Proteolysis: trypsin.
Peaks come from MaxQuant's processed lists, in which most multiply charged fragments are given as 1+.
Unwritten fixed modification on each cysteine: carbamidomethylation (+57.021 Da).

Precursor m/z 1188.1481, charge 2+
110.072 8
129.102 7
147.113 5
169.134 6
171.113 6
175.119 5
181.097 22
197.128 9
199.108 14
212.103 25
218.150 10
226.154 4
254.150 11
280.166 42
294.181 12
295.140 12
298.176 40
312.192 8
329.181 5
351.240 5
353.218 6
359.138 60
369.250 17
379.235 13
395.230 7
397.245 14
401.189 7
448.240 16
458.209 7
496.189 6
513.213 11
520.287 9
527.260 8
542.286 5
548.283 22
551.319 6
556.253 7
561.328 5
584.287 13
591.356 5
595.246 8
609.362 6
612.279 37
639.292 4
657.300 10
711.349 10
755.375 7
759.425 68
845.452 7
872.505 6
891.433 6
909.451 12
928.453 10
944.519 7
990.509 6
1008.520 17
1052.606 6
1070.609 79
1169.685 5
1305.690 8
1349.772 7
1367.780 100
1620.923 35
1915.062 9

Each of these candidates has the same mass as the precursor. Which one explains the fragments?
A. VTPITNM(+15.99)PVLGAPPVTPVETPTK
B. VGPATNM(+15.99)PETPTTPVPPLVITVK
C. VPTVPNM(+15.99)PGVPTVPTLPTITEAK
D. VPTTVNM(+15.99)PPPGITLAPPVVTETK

Option C.

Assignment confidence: confident
Marked peaks:
147.11,y1 +K
218.15,y2 +A
448.24,y4 +TE
561.33,y5 +I
759.43,y7 +PT
872.51,y8 +L
1070.61,y10 +PT
1169.69,y11 +V
1367.78,y13 +PT
1620.92,y16 +PGV
197.13,b2 +VP
298.18,b3 +T
397.25,b4 +V
755.38,b7 +PNM(+15.99)
909.45,b9 +PG
1008.52,b10 +V
1305.69,b13 +PTV
129.10,y1-H2O
329.18,y3-H2O
1052.61,y10-H2O
1349.77,y13-H2O
1915.06,y19-CH4SO
280.17,b3-H2O
379.24,b4-H2O
845.45,b9-CH4SO
891.43,b9-H2O
944.52,b10-CH4SO
990.51,b10-H2O
169.13,a2
369.25,a4
171.11,int. PT-CO
181.10,int. PT-H2O
199.11,int. PT
212.10,int. PN
254.15,int. PGV
294.18,int. PTL-H2O
312.19,int. PTL
359.14,int. PNM(+15.99)
395.23,int. PTVP
401.19,int. M(+15.99)PGV
458.21,int. VPNM(+15.99)
513.21,int. PNM(+15.99)PG
542.29,int. PTITE
551.32,int. PGVPTV
609.36,int. PTVPTL
612.28,int. PNM(+15.99)PGV